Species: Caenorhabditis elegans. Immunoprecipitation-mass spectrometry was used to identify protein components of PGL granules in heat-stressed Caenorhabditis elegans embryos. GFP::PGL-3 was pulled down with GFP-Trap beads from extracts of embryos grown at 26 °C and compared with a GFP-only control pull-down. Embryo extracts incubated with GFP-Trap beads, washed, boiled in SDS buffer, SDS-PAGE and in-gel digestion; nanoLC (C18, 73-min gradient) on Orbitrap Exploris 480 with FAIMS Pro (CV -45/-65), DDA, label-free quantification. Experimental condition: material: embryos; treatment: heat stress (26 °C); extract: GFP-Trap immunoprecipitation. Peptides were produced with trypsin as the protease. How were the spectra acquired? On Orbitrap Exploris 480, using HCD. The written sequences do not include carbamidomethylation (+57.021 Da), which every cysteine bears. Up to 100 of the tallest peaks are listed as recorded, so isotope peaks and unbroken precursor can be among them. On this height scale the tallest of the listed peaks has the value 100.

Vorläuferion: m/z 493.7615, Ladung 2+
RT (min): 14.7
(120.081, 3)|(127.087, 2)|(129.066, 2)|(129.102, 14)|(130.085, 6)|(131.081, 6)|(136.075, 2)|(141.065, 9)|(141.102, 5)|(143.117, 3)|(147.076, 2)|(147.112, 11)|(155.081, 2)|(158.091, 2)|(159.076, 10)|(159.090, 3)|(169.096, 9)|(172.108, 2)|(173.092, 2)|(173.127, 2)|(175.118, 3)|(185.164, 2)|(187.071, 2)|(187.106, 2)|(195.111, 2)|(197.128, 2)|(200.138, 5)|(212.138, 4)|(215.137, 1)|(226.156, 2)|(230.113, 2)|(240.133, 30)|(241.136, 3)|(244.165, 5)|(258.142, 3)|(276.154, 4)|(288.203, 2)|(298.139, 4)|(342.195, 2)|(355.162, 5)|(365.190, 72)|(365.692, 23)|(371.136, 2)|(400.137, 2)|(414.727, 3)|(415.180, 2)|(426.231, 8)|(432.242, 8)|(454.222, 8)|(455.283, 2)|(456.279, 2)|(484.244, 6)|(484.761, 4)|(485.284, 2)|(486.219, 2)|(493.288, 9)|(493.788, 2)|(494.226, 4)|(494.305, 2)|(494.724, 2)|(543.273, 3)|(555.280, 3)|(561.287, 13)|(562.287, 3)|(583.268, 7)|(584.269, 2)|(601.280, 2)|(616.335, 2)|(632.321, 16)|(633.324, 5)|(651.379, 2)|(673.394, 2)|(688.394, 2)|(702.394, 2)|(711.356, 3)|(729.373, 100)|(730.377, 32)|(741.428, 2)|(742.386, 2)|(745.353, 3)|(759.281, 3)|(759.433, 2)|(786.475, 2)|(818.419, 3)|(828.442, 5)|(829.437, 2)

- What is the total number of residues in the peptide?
  10 residues long.

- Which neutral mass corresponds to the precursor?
  Applying (m/z − 1.00728) × 2 yields 985.508 Da.

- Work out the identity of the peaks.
  729.37	y7+
365.19	y7++
730.38	y7+ M+1
240.13	b3-H2O+
365.69	y7++ M+1
632.32	y6+
129.10	y1-H2O+
561.29	y5+
147.11	y1+
159.08	b2+
141.07	b2-H2O+
169.10	int(PA)
426.23	b5+
432.24	y4+
583.27	int(PAEGVE)
131.08	a2+
130.09	y1-NH3+
633.32	y6+ M+1
355.16	int(PAEG)
828.44	y8+
141.10	int(PA-CO)
298.14	int(PAE)
276.15	y2+
484.76	parent-H2O++
562.29	y5+ M+1
241.14	b3-H2O+ M+1
414.73	y8++
258.14	b3+
711.36	b8+
555.28	b6+
543.27	y5-H2O+
415.18	int(EGVE)
187.07	int(EG)
584.27	int(PAEGVE) M+1
197.13	int(VP)

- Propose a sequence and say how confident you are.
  {"GTVPAEGVEK": "99%"}

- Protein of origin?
  Regulator of chromosome condensation (ran-3, Q18211), residues 215 to 224.

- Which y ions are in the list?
  y1, y2, y4, y5, y6, y7 and y8.

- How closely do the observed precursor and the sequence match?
  From the calculated m/z, 493.7613, an error of +0.4 ppm follows.

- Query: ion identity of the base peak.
  The peak at m/z 729.373 is assigned to y7+, which represents the last 7 residues (PAEGVEK), charge 1+.